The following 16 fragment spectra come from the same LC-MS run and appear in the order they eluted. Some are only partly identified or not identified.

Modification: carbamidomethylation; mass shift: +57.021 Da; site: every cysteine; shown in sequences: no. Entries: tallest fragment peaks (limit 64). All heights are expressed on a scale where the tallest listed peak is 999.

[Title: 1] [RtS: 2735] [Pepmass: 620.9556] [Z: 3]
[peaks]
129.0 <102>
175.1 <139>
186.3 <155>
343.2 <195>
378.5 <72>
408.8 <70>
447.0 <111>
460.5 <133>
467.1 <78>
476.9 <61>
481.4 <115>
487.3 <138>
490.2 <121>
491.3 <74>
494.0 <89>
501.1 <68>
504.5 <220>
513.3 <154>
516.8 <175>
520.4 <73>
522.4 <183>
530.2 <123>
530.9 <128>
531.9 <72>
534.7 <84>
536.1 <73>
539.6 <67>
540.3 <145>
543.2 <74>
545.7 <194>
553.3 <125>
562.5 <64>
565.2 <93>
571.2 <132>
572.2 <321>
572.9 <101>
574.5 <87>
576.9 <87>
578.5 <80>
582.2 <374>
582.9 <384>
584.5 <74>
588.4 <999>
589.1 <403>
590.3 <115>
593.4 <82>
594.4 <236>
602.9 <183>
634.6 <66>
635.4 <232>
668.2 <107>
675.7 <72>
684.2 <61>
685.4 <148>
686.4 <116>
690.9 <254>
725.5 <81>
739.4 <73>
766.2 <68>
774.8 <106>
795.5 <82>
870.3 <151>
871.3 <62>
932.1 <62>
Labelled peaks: 175.1 y1 +R, 685.4 y6, 540.3 y10²⁺, 582.2 b4, 553.3 b9²⁺, 513.3 y4-H2O, 684.2 b6-H3PO4, 504.5 b9-H3PO4²⁺, 539.6 b10-H3PO4²⁺
First choice: ERES[+79.9663]SIGEHAPGAERR (55%); ERESS[+79.9663]IGEHAPGAERR (45%)

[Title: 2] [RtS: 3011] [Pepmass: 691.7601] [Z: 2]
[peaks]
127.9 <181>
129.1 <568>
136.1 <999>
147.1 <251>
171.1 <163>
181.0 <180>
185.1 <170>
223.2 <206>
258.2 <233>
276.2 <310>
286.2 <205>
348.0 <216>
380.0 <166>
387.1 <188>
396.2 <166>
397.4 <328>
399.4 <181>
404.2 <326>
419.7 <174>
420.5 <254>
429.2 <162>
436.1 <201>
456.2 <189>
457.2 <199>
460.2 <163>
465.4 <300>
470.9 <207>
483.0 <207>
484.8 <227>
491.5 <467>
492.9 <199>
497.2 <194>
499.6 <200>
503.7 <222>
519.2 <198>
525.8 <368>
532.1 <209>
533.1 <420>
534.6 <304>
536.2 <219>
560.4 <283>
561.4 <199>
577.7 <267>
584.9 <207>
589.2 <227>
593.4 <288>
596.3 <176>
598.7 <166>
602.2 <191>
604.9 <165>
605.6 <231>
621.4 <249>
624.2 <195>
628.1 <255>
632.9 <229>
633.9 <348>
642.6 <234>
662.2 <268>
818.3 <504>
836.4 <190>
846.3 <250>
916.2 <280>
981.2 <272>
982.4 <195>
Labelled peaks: 147.1 y1 +K, 276.2 y2 +E, 404.2 y3 +Q, 533.1 y4 +E, 662.2 y5 +E, 916.2 y7 +S[+79.9663]S, 633.9 b5, 129.1 y1-H2O, 387.1 y3-NH3, 818.3 y7-H3PO4, 491.5 y8-H3PO4²⁺, 286.2 b3-H2O, 536.2 b5-H3PO4, 136.1 Imm-Y
First choice: ESSYS[+79.9663]SEEQEK (55%); ESSYSS[+79.9663]EEQEK (20%); ESS[+79.9663]YSSEEQEK (15%); ES[+79.9663]SYSSEEQEK (5%)

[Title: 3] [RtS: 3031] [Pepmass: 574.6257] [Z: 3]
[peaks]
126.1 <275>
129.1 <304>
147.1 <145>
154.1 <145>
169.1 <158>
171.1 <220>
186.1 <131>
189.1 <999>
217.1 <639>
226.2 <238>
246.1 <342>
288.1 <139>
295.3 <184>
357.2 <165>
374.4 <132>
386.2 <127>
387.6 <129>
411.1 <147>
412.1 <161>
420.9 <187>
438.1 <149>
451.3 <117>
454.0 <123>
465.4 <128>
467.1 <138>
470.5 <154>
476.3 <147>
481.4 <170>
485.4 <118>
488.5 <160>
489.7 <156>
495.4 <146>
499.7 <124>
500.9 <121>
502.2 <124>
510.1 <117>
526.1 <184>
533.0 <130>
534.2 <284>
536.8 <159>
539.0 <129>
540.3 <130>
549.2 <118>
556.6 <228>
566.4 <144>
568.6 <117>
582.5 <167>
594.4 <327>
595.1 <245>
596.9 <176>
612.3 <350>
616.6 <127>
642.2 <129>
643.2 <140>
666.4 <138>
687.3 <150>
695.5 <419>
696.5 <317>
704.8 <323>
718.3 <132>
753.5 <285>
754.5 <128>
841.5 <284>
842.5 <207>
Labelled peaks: 147.1 y1 +K, 246.1 y2 +V, 616.6 y5 +KLE, 841.5 y7 +PQ, 485.4 y8²⁺ +K, 217.1 b2 +SE, 288.1 b3 +A, 129.1 y1-H2O, 357.2 y3-H2O, 189.1 a2
First choice: SEANSS[+79.9663]PKPQKLEVK (85%); SEANS[+79.9663]SPKPQKLEVK (15%)
Modifications: phosphorylation on S6 | Intensity explained: 25% | Backbone bonds with an ion: 7 of 14

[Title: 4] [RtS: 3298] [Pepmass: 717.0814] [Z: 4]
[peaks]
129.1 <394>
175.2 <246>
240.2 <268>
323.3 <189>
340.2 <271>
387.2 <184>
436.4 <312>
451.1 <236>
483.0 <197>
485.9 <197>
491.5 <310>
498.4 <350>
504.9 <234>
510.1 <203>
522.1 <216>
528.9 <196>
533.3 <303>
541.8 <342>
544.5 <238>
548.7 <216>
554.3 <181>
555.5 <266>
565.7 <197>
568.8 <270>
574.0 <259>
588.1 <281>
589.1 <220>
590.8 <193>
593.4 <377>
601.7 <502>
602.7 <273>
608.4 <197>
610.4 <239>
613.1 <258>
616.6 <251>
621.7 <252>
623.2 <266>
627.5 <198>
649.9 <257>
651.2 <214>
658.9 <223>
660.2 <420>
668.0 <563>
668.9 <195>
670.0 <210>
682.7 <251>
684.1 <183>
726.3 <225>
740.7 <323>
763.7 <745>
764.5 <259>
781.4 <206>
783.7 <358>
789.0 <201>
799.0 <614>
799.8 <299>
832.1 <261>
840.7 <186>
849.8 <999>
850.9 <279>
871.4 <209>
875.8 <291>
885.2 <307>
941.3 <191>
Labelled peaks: 175.2 y1 +R, 623.2 y17³⁺, 387.2 b3 +KEE, 871.4 b7, 436.4 b7²⁺, 840.7 b15²⁺, 763.7 y14-H3PO4²⁺, 799.0 y15-H3PO4²⁺, 885.2 y17-H3PO4²⁺, 240.2 b2-H2O, 783.7 y13²⁺ or b14²⁺
First choice: KEEQQNNQATAGEHDASITRS[+79.9663]SLDR (30%); KEEQQNNQATAGEHDAS[+79.9663]ITRSSLDR (25%); KEEQQNNQATAGEHDASITRSS[+79.9663]LDR (25%); KEEQQNNQATAGEHDASIT[+79.9663]RSSLDR (15%)

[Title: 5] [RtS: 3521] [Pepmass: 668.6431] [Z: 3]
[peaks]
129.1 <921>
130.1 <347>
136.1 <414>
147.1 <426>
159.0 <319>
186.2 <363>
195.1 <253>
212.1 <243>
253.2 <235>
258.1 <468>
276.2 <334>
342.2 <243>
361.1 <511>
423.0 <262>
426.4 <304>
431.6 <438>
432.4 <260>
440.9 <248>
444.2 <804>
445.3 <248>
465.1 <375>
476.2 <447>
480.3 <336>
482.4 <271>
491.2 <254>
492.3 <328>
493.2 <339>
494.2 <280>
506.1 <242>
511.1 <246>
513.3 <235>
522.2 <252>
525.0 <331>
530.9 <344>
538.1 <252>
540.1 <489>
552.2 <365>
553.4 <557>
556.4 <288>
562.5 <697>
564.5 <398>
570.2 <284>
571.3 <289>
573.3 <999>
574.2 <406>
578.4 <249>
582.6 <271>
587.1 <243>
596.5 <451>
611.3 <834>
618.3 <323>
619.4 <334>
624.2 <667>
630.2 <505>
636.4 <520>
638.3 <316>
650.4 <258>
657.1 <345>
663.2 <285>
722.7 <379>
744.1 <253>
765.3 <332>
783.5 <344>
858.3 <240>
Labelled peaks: 147.1 y1 +K, 276.2 y2 +E, 444.2 y4 +PA, 511.1 b4, 783.5 b7 +SGK, 440.9 b8²⁺ +P, 540.1 b10²⁺ +PT, 596.5 b11²⁺ +I, 129.1 y1-H2O, 513.3 y5-H3PO4, 570.2 a5, 611.3 y5 or y11²⁺, 636.4 prec-H3PO4³⁺, 445.3 y4 iso1
First choice: EEDHSGKPPTITTS[+79.9663]PAEK (65%); EEDHSGKPPTITT[+79.9663]SPAEK (30%)

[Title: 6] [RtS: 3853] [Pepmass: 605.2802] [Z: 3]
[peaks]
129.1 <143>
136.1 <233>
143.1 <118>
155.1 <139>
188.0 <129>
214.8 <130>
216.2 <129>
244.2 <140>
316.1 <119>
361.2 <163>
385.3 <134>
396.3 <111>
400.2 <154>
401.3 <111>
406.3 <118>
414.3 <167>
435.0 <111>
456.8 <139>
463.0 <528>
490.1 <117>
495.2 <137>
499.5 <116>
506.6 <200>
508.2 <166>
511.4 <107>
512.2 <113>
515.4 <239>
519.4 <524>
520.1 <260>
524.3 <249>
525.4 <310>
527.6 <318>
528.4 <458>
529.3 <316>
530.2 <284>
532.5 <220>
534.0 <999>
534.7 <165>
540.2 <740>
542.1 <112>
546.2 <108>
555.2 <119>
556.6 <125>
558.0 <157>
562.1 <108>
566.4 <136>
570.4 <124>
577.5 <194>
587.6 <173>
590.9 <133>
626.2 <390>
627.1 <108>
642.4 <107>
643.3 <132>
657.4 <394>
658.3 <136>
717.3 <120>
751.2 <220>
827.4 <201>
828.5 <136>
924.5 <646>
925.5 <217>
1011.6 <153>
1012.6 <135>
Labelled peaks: 244.2 y2 +PK, 400.2 y3 +R, 657.4 y5 +QE, 827.4 y7 +GL, 414.3 y7²⁺, 924.5 y8 +P, 463.0 y8²⁺, 1011.6 y9 +S, 506.6 y9²⁺, 534.0 y13³⁺, 216.2 b2 +NT, 546.2 b4 +S[+79.9663]Y, 643.3 b11²⁺, 129.1 y1-H2O, 511.4 y4-H2O, 188.0 a2, 136.1 Imm-Y, 658.3 y5 iso1, 828.5 y7 iso1, 925.5 y8 iso1
First choice: NTS[+79.9663]YQESPGLQERPK (60%); NTSY[+79.9663]QESPGLQERPK (15%); NTSYQES[+79.9663]PGLQERPK (15%); NT[+79.9663]SYQESPGLQERPK (5%)

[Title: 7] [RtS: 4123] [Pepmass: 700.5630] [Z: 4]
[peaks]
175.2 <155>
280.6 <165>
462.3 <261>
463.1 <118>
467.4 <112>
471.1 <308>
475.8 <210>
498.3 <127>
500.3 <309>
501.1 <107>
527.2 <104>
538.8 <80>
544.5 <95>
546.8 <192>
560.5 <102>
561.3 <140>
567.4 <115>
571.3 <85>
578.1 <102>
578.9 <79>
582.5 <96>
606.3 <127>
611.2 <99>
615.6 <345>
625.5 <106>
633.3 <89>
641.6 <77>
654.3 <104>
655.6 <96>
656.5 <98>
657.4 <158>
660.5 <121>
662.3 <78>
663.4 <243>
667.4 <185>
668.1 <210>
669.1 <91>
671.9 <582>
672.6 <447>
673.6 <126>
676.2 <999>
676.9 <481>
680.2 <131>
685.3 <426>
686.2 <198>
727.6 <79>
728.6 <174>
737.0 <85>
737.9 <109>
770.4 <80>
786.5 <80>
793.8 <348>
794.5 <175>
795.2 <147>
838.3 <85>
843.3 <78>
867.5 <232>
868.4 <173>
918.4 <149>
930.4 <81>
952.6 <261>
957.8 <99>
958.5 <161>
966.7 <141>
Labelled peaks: 175.2 y1 +R, 560.5 y4 +NRD, 672.6 y11²⁺, 793.8 y13²⁺ +NE, 918.4 y15²⁺ +TF, 500.3 b4, 571.3 b5 +A, 685.3 b6 +N, 641.6 b16³⁺, 667.4 b6-H2O, 843.3 b22-H3PO4³⁺, 615.6 b11-H3PO4²⁺ or y10²⁺, 737.0 y12²⁺ or b13-H3PO4²⁺, 867.5 y14²⁺ or b8-H3PO4, 676.2 prec-H3PO4⁴⁺, 501.1 b4 iso1, 686.2 b6 iso1
First choice: RIDDANIS[+79.9663]TFNENHTNSTENRDR (50%); RIDDANIST[+79.9663]FNENHTNSTENRDR (45%)

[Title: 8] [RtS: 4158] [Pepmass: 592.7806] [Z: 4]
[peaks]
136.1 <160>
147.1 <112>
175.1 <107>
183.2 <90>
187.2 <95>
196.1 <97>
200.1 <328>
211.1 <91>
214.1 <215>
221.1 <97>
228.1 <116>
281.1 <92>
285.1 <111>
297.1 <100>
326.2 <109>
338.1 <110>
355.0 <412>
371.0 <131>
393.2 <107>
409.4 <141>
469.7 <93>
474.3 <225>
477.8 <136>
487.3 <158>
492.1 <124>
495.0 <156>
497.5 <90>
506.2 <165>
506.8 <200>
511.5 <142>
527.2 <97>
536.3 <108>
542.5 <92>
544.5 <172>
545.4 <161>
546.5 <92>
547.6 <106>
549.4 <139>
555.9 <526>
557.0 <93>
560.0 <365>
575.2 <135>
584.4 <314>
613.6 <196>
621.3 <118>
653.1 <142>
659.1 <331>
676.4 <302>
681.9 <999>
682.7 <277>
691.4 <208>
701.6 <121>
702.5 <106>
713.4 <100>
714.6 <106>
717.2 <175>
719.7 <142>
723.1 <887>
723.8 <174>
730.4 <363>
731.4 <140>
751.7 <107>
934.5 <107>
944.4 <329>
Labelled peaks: 175.1 y1 +R, 487.3 y4 +GVR, 730.4 y6 +NE, 555.9 y10²⁺, 613.6 y11²⁺ +D, 228.1 b2 +NL, 713.4 y6-NH3, 681.9 y18-H3PO4³⁺, 211.1 b2-NH3, 297.1 b3-H3PO4, 200.1 a2, 409.4 y7²⁺ or y11³⁺, 659.1 b12-H3PO4²⁺ or y17³⁺, 136.1 Imm-Y, 731.4 y6 iso1
First choice: NLS[+79.9663]LSRDNYDVGHSNEGVRR (60%); NLSLS[+79.9663]RDNYDVGHSNEGVRR (30%); NLSLSRDNY[+79.9663]DVGHSNEGVRR (10%)

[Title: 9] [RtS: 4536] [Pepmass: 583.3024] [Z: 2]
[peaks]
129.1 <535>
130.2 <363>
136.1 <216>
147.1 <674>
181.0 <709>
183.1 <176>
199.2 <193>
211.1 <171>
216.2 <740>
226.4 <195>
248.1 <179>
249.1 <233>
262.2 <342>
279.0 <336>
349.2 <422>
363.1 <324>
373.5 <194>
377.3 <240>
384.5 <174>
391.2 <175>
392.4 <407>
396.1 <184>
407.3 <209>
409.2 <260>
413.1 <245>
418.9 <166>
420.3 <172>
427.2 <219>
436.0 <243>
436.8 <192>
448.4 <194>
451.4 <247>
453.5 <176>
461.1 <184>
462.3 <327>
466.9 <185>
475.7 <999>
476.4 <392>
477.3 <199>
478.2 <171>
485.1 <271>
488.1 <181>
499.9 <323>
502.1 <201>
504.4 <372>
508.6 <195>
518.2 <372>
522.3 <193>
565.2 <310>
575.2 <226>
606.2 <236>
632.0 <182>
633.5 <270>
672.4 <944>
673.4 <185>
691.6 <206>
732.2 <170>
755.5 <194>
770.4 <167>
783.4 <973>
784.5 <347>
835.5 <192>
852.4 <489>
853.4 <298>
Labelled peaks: 147.1 y1 +K, 248.1 y2 +T, 349.2 y3 +T, 462.3 y4 +I, 672.4 y6 +PI, 853.4 y7 +T[+79.9663], 475.7 y8²⁺ +P, 216.2 b2 +SQ, 129.1 y1-H2O, 755.5 y7-H3PO4, 852.4 y8-H3PO4, 396.1 b4-H3PO4, 606.2 b6-H3PO4, 673.4 y6 iso1
First choice: SQPT[+79.9663]PIITTK (99%)
Modifications: phosphorylation on T4 | Intensity explained: 33% | Backbone bonds with an ion: 7 of 9

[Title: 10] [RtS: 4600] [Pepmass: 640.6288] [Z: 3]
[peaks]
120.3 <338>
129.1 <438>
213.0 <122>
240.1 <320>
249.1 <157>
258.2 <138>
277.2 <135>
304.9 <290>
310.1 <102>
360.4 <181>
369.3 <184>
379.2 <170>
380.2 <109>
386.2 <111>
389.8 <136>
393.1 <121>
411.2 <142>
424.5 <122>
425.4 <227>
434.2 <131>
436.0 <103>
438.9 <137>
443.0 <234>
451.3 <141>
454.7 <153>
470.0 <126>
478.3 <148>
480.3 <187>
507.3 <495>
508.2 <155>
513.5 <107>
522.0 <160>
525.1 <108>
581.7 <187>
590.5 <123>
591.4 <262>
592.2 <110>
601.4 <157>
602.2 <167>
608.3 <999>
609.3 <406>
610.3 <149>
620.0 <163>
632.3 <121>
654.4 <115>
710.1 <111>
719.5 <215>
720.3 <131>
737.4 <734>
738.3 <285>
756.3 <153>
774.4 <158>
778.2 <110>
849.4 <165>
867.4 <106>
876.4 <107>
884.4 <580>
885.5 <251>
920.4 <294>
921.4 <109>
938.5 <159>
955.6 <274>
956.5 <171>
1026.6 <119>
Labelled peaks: 507.3 y4, 304.9 y5²⁺ +T, 737.4 y6 +E, 884.4 y7 +F, 955.6 y8 +A, 478.3 y8²⁺, 1026.6 y9 +A, 620.0 y11²⁺ +PD, 386.2 b3 +EKQ, 129.1 y1-H2O, 654.4 y12-H3PO4²⁺, 240.1 b2-H2O, 434.2 b8-H3PO4²⁺, 258.2 b2 or b4²⁺, 867.4 y7-NH3 or b8-H3PO4, 120.3 Imm-F, 508.2 y4 iso1, 738.3 y6 iso1, 885.5 y7 iso1, 956.5 y8 iso1
First choice: EKQES[+79.9663]PDAAFETGFRK (99%)
Modifications: phosphorylation on S5 | Intensity explained: 41% | Backbone bonds with an ion: 8 of 15

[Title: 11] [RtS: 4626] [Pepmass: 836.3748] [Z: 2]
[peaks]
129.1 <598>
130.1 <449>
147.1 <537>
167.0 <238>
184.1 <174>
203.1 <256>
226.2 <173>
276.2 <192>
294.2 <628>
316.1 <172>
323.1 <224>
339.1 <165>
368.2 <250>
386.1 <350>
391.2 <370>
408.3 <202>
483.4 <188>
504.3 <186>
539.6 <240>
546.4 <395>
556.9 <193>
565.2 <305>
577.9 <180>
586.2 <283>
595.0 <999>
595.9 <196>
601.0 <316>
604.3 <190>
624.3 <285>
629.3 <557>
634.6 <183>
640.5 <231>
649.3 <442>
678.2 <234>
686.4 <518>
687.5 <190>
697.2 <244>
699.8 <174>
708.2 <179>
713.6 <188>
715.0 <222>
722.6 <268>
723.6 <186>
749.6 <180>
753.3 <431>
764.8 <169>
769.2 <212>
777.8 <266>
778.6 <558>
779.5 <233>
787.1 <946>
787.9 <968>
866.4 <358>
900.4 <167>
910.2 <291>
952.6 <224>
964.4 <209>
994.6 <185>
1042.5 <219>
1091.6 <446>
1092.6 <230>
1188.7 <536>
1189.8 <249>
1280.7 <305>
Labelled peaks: 147.1 y1 +K, 294.2 y2 +F, 408.3 y3 +N, 624.3 y5 +SE, 753.3 y6 +E, 866.4 y7 +L, 994.6 y8 +K, 1091.6 y9 +P, 546.4 y9²⁺, 1188.7 y10 +P, 595.0 y10²⁺, 203.1 b2 +SD, 678.2 b6, 129.1 y1-H2O, 276.2 y2-H2O, 391.2 y3-NH3, 629.3 y11-H3PO4²⁺, 686.4 y12-H3PO4²⁺, 386.1 b4-H3PO4, 1280.7 b12-H3PO4, 787.1 prec-H3PO4²⁺, 1092.6 y9 iso1, 1189.8 y10 iso1
First choice: SDNS[+79.9663]PPKLESENFK (99%)
Modifications: phosphorylation on S4 | Intensity explained: 49% | Backbone bonds with an ion: 10 of 13

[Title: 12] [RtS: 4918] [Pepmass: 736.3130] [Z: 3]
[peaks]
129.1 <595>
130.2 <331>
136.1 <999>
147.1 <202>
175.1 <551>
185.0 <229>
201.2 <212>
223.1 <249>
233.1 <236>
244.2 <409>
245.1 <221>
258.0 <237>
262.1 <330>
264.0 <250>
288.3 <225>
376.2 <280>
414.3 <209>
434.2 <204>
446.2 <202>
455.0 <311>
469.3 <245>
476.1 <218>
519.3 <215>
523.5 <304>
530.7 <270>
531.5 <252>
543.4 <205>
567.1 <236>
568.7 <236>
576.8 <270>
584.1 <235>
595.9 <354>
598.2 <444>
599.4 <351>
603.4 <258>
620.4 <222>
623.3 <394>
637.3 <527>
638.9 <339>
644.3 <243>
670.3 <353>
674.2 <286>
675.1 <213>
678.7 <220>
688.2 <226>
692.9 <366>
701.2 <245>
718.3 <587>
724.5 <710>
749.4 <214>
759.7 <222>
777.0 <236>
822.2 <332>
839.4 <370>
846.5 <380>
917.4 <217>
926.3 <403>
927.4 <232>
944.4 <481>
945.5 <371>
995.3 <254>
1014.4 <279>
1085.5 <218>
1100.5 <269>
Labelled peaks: 175.1 y1 +R, 262.1 y2 +S, 376.2 y3 +N, 523.5 y4 +F, 637.3 y5 +N, 724.5 y6 +S, 839.4 y7 +D, 926.3 y8 +S, 1100.5 y10 +SS, 258.0 b2 +RT, 701.2 b5 +S[+79.9663]YI, 944.4 b7 +DQ, 598.2 b9²⁺ +YS, 603.4 b5-H3PO4, 718.3 b6-H3PO4, 846.5 b7-H3PO4, 777.0 b13-H2O²⁺, 129.1 a1, 136.1 Imm-Y, 945.5 b7 iso1
First choice: RTS[+79.9663]YIDQYSSSDSNFNSR (80%); RT[+79.9663]SYIDQYSSSDSNFNSR (15%)

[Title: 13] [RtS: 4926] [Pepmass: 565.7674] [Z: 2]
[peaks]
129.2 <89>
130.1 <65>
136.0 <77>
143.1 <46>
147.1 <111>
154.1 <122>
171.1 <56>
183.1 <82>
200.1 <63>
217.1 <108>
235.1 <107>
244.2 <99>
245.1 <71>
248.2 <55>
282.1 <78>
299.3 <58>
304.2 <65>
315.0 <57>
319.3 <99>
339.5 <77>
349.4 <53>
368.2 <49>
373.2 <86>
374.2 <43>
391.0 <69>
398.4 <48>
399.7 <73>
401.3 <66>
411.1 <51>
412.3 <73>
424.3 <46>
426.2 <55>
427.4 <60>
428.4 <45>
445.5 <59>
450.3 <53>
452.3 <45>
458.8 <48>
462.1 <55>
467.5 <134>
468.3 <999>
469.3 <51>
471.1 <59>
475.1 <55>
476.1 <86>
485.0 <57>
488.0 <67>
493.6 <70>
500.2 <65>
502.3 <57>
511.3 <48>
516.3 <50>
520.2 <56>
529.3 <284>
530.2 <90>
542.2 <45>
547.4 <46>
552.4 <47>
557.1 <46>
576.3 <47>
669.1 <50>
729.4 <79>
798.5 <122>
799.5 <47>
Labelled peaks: 147.1 y1 +K, 248.2 y2 +T, 319.3 y3 +A, 529.3 y5 +PI, 729.4 y7 +SL, 235.1 b2 +SM[+15.9949], 129.2 y1-H2O, 511.3 y5-H2O, 798.5 y8-H3PO4, 217.1 b2-H2O, 304.2 b3-H3PO4, 391.0 b4-H3PO4, 471.1 b4-H2O, 530.2 y5 iso1, 799.5 y8-H3PO4 iso1
First choice: SM[+15.9949]S[+79.9663]SLPIATK (80%); SM[+15.9949]SS[+79.9663]LPIATK (10%); S[+79.9663]M[+15.9949]SSLPIATK (10%)

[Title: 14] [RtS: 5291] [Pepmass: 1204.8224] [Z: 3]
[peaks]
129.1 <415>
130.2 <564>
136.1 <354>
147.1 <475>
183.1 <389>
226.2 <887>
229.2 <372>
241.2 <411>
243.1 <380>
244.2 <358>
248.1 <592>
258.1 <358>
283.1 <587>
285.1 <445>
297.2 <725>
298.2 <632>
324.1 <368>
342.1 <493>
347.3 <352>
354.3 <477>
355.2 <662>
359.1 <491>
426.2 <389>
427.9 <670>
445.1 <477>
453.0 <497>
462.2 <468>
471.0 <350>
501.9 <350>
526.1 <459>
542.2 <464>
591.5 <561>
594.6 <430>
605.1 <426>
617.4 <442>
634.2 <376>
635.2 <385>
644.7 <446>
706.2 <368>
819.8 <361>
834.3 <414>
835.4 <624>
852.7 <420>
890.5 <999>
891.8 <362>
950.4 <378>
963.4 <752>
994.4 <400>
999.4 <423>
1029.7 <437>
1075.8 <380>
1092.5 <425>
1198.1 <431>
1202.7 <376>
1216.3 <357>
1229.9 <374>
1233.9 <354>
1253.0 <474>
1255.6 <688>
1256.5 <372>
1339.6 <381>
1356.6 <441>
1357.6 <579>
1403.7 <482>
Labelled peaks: 147.1 y1 +K, 248.1 y2 +T, 347.3 y3 +V, 462.2 y4 +D, 834.3 y7 +DQE, 963.4 y8 +E, 1092.5 y9 +E, 1255.6 y10 +Y, 1356.6 y11 +T, 129.1 b2 or y1-H2O, 136.1 Imm-Y, 1256.5 y10 iso1
First choice: GAGADATDT[+79.9663]QEQDDVGGSGTTQNTYEEDQEDVTK (35%); GAGADAT[+79.9663]DTQEQDDVGGSGTTQNTYEEDQEDVTK (25%); GAGADATDTQEQDDVGGSGTT[+79.9663]QNTYEEDQEDVTK (15%); GAGADATDTQEQDDVGGSGT[+79.9663]TQNTYEEDQEDVTK (10%); something unlisted (15%)

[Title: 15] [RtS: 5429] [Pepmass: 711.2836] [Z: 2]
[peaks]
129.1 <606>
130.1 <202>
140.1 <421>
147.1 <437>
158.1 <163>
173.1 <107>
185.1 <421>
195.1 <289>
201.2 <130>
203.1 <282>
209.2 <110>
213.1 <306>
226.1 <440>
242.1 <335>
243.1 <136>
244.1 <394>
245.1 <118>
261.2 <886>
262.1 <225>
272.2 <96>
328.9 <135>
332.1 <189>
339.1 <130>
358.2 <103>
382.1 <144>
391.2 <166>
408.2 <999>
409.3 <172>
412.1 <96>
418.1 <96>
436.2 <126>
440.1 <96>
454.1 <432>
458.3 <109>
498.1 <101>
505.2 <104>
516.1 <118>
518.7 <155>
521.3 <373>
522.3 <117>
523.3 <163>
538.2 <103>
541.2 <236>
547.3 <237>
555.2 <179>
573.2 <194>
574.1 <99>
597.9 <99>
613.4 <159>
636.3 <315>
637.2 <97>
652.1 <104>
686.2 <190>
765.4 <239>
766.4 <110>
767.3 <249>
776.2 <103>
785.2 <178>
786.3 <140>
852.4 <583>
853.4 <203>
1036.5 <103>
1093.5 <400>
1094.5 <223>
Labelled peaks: 147.1 y1 +K, 261.2 y2 +N, 408.2 y3 +F, 521.3 y4 +L, 636.3 y5 +D, 765.4 y6 +E, 852.4 y7 +S, 129.1 y1-H2O, 244.1 y2-NH3, 391.2 y3-NH3, 1036.5 y9-H3PO4, 1093.5 y10-H3PO4, 597.9 y11-H3PO4²⁺, 213.1 b2-H2O, 203.1 a2, 409.3 y3 iso1, 522.3 y4 iso1, 637.2 y5 iso1, 766.4 y6 iso1, 853.4 y7 iso1, 1094.5 y10-H3PO4 iso1
First choice: ETGS[+79.9663]DSEDLFNK (90%)
Modifications: phosphorylation on S4 | Intensity explained: 48% | Backbone bonds with an ion: 7 of 11

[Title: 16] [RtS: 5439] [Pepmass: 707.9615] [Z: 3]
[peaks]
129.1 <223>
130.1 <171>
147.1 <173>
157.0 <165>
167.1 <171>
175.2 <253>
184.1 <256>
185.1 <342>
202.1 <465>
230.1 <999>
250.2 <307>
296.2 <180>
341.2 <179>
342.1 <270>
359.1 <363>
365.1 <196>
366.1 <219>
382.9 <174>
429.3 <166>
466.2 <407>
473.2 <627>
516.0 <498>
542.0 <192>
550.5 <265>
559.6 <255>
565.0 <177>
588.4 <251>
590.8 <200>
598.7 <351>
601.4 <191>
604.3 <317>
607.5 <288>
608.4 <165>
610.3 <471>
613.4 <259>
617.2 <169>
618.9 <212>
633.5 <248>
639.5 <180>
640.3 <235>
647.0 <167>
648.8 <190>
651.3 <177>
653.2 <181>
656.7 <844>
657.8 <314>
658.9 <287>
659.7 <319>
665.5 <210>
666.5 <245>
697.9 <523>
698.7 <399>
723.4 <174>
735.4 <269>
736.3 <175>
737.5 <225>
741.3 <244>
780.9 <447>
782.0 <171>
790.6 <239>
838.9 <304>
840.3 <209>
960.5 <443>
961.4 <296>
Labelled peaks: 175.2 y1 +R, 473.2 y4 +QGL, 588.4 y5 +D, 735.4 y6 +F, 960.5 y8 +PK, 790.6 y13²⁺, 838.9 y14²⁺ +P, 230.1 b2 +ND, 359.1 b3 +E, 157.0 y1-H2O, 598.7 y10-H3PO4²⁺, 697.9 y12-H3PO4²⁺, 741.3 y13-H3PO4²⁺, 342.1 b3-NH3, 840.3 b15-H3PO4²⁺, 202.1 a2, 961.4 y8 iso1
First choice: NDESPSTPS[+79.9663]S[+79.9663]PKFDQGLR (45%); NDESPST[+79.9663]PSS[+79.9663]PKFDQGLR (35%); NDESPS[+79.9663]TPSS[+79.9663]PKFDQGLR (10%); NDESPST[+79.9663]PS[+79.9663]SPKFDQGLR (5%)

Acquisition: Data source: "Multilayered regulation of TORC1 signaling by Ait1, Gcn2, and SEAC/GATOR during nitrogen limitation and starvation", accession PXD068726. Taxonomy: Saccharomyces cerevisiae. enzyme=trypsin. Run on Orbitrap Fusion Lumos. Fragment tolerance: 0.5 m/z.